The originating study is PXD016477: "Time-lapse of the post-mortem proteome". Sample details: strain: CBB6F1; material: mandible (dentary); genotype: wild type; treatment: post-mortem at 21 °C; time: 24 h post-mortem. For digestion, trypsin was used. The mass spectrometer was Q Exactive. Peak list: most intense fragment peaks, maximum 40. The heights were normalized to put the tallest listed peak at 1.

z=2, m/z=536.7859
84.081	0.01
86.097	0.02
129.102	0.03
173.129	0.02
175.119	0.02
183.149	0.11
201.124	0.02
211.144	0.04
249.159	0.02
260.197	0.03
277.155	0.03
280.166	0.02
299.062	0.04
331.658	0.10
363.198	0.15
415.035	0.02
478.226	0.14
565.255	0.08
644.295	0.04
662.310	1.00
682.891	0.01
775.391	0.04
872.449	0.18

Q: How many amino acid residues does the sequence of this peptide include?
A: A total of 10 residues.

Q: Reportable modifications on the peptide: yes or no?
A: No reportable modification.

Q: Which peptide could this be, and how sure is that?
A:
#1 VTPIPSDSTR, 99%

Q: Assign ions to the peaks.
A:
86.097,immonium L/I
173.129,a2
175.119,y1
183.149,PI-CO internal
201.124,b2
211.144,PI internal
280.166,b3-H2O
331.658,y6 2+
363.198,y3
478.226,y4
565.255,y5
644.295,y6-H2O
662.310,y6
775.391,y7
872.449,y8